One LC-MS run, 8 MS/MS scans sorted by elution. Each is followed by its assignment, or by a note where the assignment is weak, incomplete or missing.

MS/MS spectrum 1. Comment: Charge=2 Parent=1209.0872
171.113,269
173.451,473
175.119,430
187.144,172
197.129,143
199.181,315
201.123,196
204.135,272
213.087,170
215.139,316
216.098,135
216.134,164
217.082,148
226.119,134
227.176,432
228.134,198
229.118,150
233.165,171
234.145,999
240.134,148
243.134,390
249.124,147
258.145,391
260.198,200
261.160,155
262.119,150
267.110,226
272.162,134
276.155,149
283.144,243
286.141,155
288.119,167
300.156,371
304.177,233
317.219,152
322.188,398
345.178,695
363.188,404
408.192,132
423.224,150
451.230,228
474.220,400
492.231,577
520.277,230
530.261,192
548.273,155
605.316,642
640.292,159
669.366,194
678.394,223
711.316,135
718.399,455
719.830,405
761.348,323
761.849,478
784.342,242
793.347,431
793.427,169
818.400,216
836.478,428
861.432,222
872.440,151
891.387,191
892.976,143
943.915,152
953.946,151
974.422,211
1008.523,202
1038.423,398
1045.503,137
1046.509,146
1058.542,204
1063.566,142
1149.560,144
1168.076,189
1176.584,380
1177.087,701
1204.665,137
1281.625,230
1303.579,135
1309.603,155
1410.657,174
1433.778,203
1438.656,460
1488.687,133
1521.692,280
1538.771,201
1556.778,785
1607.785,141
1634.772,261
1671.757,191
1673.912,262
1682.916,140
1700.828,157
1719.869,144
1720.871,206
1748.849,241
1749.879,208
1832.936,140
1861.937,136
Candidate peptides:
- LGETFPERDTYEM[+15.9949]ILLEESK as its M+1 isotope, probability 0.90
- IGETFPERDTYEM[+15.9949]ILLEESK as its M+1 isotope, probability 0.05
Taxon: Fusobacterium nucleatum
What each peak is (best match):
m/z 171.113: b2+
m/z 216.134: y2-H2O+
m/z 234.145: y2+
m/z 272.162: a3+
m/z 288.119: int(GET)
m/z 300.156: b3+
m/z 345.178: y3-H2O+
m/z 363.188: y3+
m/z 474.220: y4-H2O+
m/z 492.231: y4+
m/z 520.277: a5+
m/z 530.261: b5-H2O+
m/z 548.273: b5+
m/z 605.316: y5+
m/z 711.316: b12-NH3++
m/z 718.399: y6+
m/z 719.830: b12++
m/z 784.342: b13-H2O++
m/z 793.347: b13++
m/z 1045.503: b9+
m/z 1046.509: b9+ isotope
m/z 1176.584: prec-CH4SO++
m/z 1177.087: prec-CH4SO++ isotope
m/z 1309.603: b11+
m/z 1410.657: a12+
m/z 1438.656: b12+
m/z 1521.692: b13-CH4SO+
m/z 1634.772: b14-CH4SO+

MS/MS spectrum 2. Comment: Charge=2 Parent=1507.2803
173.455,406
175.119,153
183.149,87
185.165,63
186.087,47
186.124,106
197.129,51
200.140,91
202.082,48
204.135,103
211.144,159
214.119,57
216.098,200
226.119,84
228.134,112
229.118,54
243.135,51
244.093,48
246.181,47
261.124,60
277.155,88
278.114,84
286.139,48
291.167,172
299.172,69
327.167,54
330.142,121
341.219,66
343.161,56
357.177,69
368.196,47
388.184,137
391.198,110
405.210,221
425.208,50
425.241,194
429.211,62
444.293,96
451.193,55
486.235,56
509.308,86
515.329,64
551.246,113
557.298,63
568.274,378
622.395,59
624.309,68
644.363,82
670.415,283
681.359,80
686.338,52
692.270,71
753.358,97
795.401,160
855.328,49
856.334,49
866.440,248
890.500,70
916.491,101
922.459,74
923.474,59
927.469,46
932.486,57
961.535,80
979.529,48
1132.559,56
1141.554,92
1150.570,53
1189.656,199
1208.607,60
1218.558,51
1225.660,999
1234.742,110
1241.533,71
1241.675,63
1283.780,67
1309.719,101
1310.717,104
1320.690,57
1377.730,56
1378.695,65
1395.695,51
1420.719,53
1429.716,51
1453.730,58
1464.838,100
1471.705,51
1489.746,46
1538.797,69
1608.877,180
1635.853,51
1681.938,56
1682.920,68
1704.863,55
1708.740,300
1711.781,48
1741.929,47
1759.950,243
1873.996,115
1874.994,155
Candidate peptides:
- SQNVGIDLQGTHQGSISTPLIANIYNSGK as its M+1 isotope, probability 0.98
Taxon: Fusobacterium nucleatum
What each peak is:
m/z 186.124: y2-H2O+
m/z 204.135: y2+
m/z 216.098: b2+
m/z 286.139: int(GID)
m/z 291.167: y3+
m/z 299.172: int(LQG)
m/z 330.142: b3+
m/z 357.177: int(DLQ)
m/z 388.184: y4-NH3+
m/z 391.198: int(NIY)
m/z 405.210: y4+
m/z 429.211: b4+
m/z 486.235: b5+
m/z 509.308: int(PLIAN)
m/z 551.246: y5-NH3+
m/z 568.274: y5+
m/z 622.395: int(PLIANI)
m/z 681.359: y6+
m/z 753.358: b15-NH3++
m/z 795.401: y7+
m/z 866.440: y8+
m/z 979.529: y9+
m/z 1189.656: y11+
m/z 1377.730: y13+

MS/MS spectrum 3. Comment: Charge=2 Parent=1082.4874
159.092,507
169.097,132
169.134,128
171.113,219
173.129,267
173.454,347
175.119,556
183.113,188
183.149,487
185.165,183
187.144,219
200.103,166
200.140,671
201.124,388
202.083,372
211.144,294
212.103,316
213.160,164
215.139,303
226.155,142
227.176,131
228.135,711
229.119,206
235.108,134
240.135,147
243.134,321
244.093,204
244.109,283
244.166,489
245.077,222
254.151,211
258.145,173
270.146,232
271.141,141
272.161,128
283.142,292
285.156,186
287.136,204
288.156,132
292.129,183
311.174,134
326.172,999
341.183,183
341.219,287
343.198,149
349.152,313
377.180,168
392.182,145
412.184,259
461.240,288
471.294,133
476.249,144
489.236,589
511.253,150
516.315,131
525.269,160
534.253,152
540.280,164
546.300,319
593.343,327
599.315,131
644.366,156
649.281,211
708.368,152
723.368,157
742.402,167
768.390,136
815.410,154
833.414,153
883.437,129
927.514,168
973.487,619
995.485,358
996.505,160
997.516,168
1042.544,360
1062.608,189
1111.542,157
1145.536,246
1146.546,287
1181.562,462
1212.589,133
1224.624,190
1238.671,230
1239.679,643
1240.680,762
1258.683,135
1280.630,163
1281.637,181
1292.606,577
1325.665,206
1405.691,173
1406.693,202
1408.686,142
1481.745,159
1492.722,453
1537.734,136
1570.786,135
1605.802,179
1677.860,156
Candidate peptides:
- SNFYN[+0.9840]EQVWYQVEVSDR, probability 0.75
- SNFYNEQVWYQVEVSDR as its M+1 isotope, probability 0.15
Taxon: Fusobacterium nucleatum
What each peak is (best match):
m/z 159.092: imm(W)
m/z 175.119: y1+
m/z 202.083: b2+
m/z 349.152: b3+
m/z 377.180: y3+
m/z 476.249: y4+
m/z 489.236: y8-H2O++
m/z 995.485: y8+
m/z 1181.562: y9+
m/z 1280.630: y10+
m/z 1281.637: y10+ isotope
m/z 1408.686: y11+
m/z 1537.734: y12+

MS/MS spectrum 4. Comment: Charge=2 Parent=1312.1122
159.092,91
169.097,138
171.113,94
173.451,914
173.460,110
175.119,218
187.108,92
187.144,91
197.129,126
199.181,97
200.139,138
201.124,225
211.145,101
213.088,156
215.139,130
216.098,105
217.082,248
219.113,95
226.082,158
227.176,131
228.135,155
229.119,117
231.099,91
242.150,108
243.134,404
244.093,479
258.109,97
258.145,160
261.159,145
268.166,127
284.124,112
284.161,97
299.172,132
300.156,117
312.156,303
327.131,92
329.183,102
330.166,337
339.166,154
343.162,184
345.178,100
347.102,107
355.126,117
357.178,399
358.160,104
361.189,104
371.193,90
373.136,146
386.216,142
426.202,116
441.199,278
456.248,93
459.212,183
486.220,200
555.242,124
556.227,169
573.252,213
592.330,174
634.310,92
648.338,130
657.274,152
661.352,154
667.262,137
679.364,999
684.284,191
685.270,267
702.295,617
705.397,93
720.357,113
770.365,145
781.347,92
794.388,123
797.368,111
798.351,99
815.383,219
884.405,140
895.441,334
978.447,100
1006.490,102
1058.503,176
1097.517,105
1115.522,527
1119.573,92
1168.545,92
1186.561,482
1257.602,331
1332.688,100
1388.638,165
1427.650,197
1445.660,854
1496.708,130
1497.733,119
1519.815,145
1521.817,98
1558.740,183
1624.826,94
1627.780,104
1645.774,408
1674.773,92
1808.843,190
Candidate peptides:
- TDLENELYSIGMAAGYTDSK[+14.0157]DTSK, probability 0.70
- TDLENELYSIGMAAGYTDSKD[+14.0157]TSK, probability 0.10
- TDLENELYSIGMAAGYTDSKDTSK[+14.0157], probability 0.05
Taxon: Fusobacterium nucleatum
What each peak is (best match):
m/z 171.113: int(IG)
m/z 201.124: int(SI)
m/z 215.139: int(LE-CO)
m/z 216.098: int(EN-CO)
m/z 217.082: b2+
m/z 226.082: int(EN-H2O)
m/z 229.119: int(DL)
m/z 243.134: int(LE)
m/z 244.093: int(EN)
m/z 258.145: int(K[+14.0157]D)
m/z 312.156: b3-H2O+
m/z 330.166: b3+
m/z 339.166: int(LEN-H2O)
m/z 345.178: int(DSK[+14.0157])
m/z 355.126: int(ENE-H2O)
m/z 357.178: int(LEN)
m/z 358.160: int(DLE)
m/z 373.136: int(ENE)
m/z 441.199: b4-H2O+
m/z 459.212: b4+
m/z 486.220: int(LENE)
m/z 555.242: b5-H2O+
m/z 556.227: b5-NH3+
m/z 573.252: b5+
m/z 592.330: y5+
m/z 661.352: y6-H2O+
m/z 679.364: y6+
m/z 684.284: b6-H2O+
m/z 685.270: b6-NH3+
m/z 702.295: b6+
m/z 794.388: y7+
m/z 797.368: b7-H2O+
m/z 798.351: b7-NH3+
m/z 815.383: b7+
m/z 895.441: y8+
m/z 978.447: b8+
m/z 1058.503: y9+
m/z 1097.517: y10-H2O+
m/z 1115.522: y10+
m/z 1168.545: y11-H2O+
m/z 1186.561: y11+
m/z 1257.602: y12+
m/z 1388.638: y13+
m/z 1427.650: y14-H2O+
m/z 1445.660: y14+
m/z 1558.740: y15+
m/z 1627.780: y16-H2O+
m/z 1645.774: y16+
m/z 1808.843: y17+

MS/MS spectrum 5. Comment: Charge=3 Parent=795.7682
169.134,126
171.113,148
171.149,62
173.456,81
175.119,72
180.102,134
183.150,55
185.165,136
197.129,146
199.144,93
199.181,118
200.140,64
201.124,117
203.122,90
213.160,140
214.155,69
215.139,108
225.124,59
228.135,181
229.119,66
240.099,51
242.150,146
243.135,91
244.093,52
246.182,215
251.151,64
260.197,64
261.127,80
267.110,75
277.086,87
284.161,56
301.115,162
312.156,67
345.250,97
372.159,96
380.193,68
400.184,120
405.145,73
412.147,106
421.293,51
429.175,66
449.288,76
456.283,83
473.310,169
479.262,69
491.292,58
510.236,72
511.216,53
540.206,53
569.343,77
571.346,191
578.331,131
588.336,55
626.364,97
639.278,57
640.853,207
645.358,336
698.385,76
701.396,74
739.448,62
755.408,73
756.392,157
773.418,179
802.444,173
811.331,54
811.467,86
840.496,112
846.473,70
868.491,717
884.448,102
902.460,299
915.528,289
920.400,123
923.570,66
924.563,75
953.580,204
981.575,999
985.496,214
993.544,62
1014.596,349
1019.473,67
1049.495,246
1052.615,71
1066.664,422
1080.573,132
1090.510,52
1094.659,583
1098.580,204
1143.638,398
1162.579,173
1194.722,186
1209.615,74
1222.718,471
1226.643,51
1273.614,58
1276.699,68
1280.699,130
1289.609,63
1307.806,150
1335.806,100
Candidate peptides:
- GLEGLRLELIQLM[+15.9949]EQGDQVVK as its M+1 isotope, probability 0.99
Taxon: Fusobacterium nucleatum
What each peak is:
m/z 171.113: b2+
m/z 171.149: int(VV-CO)
m/z 199.144: int(VV)
m/z 200.140: int(QV-CO)
m/z 214.155: int(IQ-CO)
m/z 215.139: int(LE-CO)
m/z 225.124: int(LE-H2O)
m/z 228.135: int(QV)
m/z 242.150: int(IQ)
m/z 243.135: int(LE)
m/z 244.093: int(DQ)
m/z 246.182: y2+
m/z 261.127: int(LM[+15.9949])
m/z 277.086: int(M[+15.9949]E)
m/z 301.115: int(QGD)
m/z 345.250: y3+
m/z 400.184: int(GDQV)
m/z 405.145: int(M[+15.9949]EQ)
m/z 429.175: int(QGDQ)
m/z 456.283: y4-NH3+
m/z 473.310: y4+
m/z 491.292: b9++
m/z 588.336: y5+
m/z 626.364: b6+
m/z 645.358: y6+
m/z 739.448: b7+
m/z 755.408: y7-H2O+
m/z 756.392: y7-NH3+
m/z 773.418: y7+
m/z 840.496: a8+
m/z 868.491: b8+
m/z 884.448: y8-H2O+
m/z 902.460: y8+
m/z 953.580: a9+
m/z 981.575: b9+
m/z 985.496: y9-CH4SO+
m/z 1049.495: y9+
m/z 1066.664: a10+
m/z 1094.659: b10+
m/z 1098.580: y10-CH4SO+
m/z 1162.579: y10+
m/z 1194.722: a11+
m/z 1222.718: b11+
m/z 1226.643: y11-CH4SO+
m/z 1273.614: y11-NH3+
m/z 1307.806: a12+
m/z 1335.806: b12+

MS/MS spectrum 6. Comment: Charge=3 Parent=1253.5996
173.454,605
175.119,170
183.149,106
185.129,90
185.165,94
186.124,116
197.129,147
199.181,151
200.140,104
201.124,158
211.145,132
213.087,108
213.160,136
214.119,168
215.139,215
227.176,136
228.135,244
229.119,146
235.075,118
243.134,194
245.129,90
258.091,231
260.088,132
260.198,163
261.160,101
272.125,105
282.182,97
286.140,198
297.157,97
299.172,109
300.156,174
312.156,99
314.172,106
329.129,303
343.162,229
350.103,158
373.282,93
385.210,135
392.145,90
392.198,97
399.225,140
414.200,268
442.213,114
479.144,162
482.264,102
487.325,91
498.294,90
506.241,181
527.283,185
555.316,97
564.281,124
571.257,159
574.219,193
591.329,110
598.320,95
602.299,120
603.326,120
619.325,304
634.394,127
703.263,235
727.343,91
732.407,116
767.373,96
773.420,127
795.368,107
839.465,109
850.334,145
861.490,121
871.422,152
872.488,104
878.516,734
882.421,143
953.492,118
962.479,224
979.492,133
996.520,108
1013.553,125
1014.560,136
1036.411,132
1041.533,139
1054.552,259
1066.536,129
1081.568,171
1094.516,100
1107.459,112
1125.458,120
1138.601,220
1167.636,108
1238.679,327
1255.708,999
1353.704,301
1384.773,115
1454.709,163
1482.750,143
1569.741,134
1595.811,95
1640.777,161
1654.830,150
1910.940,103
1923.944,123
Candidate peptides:
- ELSM[+15.9949]DEFWALNVEAIAPC[+57.0215]ALEN[+0.9840]AITNHEAELIK, probability 0.45
- EISM[+15.9949]DEFWALNVEAIAPC[+57.0215]ALEN[+0.9840]AITNHEAELIK, probability 0.45
What each peak is (best match):
m/z 215.139: a2+
m/z 243.134: b2+
m/z 260.198: y2+
m/z 282.182: int(IAP)
m/z 299.172: int(ALN)
m/z 300.156: int(VEA)
m/z 312.156: b3-H2O+
m/z 314.172: int(EAI)
m/z 329.129: int(APC[+57.0215])
m/z 343.162: int(NVE)
m/z 350.103: int(SM[+15.9949]D)
m/z 373.282: y3+
m/z 385.210: int(EAIA)
m/z 392.145: int(DEF)
m/z 414.200: int(NVEA)
m/z 442.213: int(IAPC[+57.0215])
m/z 479.144: int(SM[+15.9949]DE)
m/z 571.257: int(PC[+57.0215]ALE)
m/z 574.219: b5-H2O+
m/z 703.263: b6-H2O+
m/z 839.465: y7+
m/z 850.334: b7-H2O+
m/z 962.479: y17++
m/z 1036.411: b8-H2O+
m/z 1054.552: y9+
m/z 1107.459: b9-H2O+
m/z 1125.458: b9+
m/z 1167.636: y10+
m/z 1238.679: y11+
m/z 1353.704: y12+
m/z 1482.750: y13+
m/z 1923.944: y17+

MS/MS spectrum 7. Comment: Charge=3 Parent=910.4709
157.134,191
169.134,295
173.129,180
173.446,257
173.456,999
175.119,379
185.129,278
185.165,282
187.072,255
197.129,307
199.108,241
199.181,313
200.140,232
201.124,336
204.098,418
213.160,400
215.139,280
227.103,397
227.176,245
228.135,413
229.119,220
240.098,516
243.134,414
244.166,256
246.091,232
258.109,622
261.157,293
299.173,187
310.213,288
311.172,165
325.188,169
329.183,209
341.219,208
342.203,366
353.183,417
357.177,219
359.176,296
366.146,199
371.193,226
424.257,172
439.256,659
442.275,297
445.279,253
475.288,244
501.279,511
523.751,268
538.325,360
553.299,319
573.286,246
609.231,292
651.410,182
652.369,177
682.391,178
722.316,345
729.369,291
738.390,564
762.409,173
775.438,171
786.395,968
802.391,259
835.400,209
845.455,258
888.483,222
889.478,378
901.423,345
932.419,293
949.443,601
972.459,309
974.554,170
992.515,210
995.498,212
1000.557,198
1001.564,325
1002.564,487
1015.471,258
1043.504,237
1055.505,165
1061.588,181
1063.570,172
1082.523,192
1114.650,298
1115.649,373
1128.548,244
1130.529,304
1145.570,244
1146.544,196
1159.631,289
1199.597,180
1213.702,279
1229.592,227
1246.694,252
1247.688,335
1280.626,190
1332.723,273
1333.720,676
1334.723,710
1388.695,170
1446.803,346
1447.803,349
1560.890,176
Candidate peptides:
- YFGNFPMVVLIN[+0.9840]GGSASASEIVSGALK, probability 0.35
- YFGNFPMVVLINGGSASASEIVSGALK as its M+1 isotope, probability 0.20
What each peak is (best match):
m/z 475.288: y5+
m/z 974.554: y10+
m/z 1055.505: b9+
m/z 1061.588: y11+

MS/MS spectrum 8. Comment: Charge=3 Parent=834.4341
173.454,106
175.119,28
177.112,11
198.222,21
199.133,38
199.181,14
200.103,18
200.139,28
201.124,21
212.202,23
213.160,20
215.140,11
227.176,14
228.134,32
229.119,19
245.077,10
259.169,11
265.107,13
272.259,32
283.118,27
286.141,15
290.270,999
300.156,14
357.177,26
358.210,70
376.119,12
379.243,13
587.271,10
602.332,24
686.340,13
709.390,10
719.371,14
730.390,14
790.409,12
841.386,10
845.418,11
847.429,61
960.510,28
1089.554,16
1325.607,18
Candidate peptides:
- IDQIGTVIVEDEVEIGANTTIDR as its M+1 isotope, probability 0.90
Taxon: Fusobacterium nucleatum
What each peak is:
m/z 175.119: y1+
m/z 201.124: a2+
m/z 229.119: b2+
m/z 357.177: b3+
m/z 709.390: b7-H2O+
m/z 719.371: y6+
m/z 790.409: y7+
m/z 847.429: y8+
m/z 960.510: y9+
m/z 1089.554: y10+

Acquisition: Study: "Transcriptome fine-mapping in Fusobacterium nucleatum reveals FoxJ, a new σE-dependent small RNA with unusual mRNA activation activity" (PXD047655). Species: Fusobacterium nucleatum subsp. nucleatum ATCC 23726. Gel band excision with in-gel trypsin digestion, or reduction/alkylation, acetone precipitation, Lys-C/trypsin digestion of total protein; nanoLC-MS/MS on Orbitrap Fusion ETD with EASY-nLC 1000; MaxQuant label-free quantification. Experimental condition: strain: ATCC 23726; material: cells; genome: NZ_CP028109.1. The peptides come from proteins digested with trypsin. The instrument in this experiment was Orbitrap Fusion; ions were fragmented by HCD.